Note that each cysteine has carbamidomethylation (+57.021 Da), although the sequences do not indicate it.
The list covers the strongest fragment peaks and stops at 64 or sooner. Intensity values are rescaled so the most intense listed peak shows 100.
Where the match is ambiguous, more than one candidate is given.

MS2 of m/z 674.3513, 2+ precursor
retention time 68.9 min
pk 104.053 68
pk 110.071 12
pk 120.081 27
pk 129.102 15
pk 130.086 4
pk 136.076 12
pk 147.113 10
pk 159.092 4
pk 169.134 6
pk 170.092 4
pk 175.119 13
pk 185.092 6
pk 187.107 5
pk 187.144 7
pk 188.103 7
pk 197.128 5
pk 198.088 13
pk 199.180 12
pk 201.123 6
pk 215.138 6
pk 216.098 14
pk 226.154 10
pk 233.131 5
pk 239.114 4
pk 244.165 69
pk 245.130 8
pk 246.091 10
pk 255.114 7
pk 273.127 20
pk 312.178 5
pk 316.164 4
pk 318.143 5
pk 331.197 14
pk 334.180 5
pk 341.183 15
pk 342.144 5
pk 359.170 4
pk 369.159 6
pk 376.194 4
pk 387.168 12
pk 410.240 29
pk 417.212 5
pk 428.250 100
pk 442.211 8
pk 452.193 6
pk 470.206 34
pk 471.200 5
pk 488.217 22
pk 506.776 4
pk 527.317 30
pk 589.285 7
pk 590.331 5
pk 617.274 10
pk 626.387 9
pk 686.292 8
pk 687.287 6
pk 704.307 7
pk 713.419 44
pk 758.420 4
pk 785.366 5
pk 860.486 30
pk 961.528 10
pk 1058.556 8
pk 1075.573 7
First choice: (+27.99)-IMNTFSVVPSPK (confidence 0.90)
Modified residues: formylation on the N-terminus
Precursor mass error: -1.8 ppm
Cleavages seen: 10 of 11
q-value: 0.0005
Precursor neutral mass: 1346.688 Da
Order not fixed by the main ion series: I1-M2
Identified fragments: 428.25 (y4), 244.17 (y2), 104.05 (immonium M), 713.42 (y7), 470.21 (b4-H2O), 860.49 (y8), 527.32 (y5), 410.24 (y4-H2O), 120.08 (immonium F), 488.22 (b4), 273.13 (b2), 129.10 (y1-H2O), 216.10 (NT internal), 331.20 (y3), 198.09 (NT-H2O internal), 387.17 (b3), 226.15 (y2-H2O), 246.09 (MN internal), 961.53 (y9), 147.11 (y1), 617.27 (b5-H2O), 626.39 (y6), 245.13 (a2), 1058.56 (y10-NH3), 188.10 (NT-CO internal), 704.31 (b6-H2O), 255.11 (b2-H2O), 1075.57 (y10), 369.16 (b3-H2O), 185.09 (PS internal), 169.13 (VP-CO internal), 187.11 (SV internal), 197.13 (VP internal), 359.17 (a3), 130.09 (y1-NH3)

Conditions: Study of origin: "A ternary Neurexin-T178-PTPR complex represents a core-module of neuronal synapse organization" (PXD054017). Organisms in this study: Mus musculus and Rattus norvegicus. Digestion of the proteins employed trypsin.